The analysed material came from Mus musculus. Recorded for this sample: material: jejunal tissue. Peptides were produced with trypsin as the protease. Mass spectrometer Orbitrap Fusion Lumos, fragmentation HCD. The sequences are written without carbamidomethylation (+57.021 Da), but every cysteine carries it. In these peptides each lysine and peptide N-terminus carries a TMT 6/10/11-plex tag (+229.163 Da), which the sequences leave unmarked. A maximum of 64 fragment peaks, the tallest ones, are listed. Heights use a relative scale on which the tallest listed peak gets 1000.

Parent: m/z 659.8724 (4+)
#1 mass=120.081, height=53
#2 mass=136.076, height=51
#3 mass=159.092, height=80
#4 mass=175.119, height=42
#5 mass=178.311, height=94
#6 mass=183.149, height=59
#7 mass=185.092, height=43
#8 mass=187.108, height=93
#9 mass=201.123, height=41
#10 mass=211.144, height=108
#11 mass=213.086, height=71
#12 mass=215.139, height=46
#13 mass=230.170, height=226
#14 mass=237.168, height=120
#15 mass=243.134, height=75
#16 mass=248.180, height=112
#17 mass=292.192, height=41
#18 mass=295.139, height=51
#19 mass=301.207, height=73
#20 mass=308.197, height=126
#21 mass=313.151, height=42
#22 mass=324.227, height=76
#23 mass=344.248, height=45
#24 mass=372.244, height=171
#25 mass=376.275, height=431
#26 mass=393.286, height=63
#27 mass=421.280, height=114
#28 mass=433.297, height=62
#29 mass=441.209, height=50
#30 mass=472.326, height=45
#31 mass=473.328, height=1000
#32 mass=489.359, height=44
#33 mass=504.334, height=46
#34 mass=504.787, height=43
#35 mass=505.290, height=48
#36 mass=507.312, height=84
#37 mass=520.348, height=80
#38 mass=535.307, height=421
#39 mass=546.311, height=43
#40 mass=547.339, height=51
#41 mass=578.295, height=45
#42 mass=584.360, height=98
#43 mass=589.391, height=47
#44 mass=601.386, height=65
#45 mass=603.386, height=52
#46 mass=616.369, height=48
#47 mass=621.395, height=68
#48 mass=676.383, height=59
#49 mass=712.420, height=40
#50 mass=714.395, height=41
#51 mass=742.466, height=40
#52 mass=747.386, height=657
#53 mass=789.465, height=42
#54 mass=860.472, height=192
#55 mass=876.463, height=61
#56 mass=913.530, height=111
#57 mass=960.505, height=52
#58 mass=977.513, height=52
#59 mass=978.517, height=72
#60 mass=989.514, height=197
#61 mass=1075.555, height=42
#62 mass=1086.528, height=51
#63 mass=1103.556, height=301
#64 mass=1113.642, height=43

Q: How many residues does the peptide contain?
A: 20 amino acid residues.

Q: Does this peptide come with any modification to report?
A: None to report.

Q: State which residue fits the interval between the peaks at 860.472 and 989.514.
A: The difference is 129.042, which corresponds to glutamate (E), residue mass 129.043.

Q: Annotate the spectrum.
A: 376.275 (y1); 473.328 (y2); 237.168 (y2^2+); 601.386 (y3); 913.530 (y6); 1113.642 (y8); 301.207 (b1); 372.244 (b2); 535.307 (b3); 747.386 (b5); 860.472 (b6); 989.514 (b7); 1103.556 (b8); 584.360 (y3-NH3); 712.420 (y4-NH3); 1086.528 (b8-NH3); 344.248 (a2); 507.312 (a3); 1075.555 (a8); 183.149 (int. PL-CO); 185.092 (int. PS); 201.123 (int. VT); 211.144 (int. PL); 213.086 (int. PD); 215.139 (int. LE-CO); 243.134 (int. LE); 295.139 (int. PSQ-H2O); 308.197 (int. PPL); 313.151 (int. PSQ); 324.227 (int. PLI); 421.280 (int. PPLI); 441.209 (int. PSQQ); 520.348 (int. PPLIV); 621.395 (int. PPLIVT); 136.076 (Imm-Y); 230.170 (whole tag)

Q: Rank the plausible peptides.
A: AAYPDLENPPLIVTPSQQPK, probability 0.99

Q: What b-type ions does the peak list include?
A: b1, b2, b3, b5, b6, b7 and b8.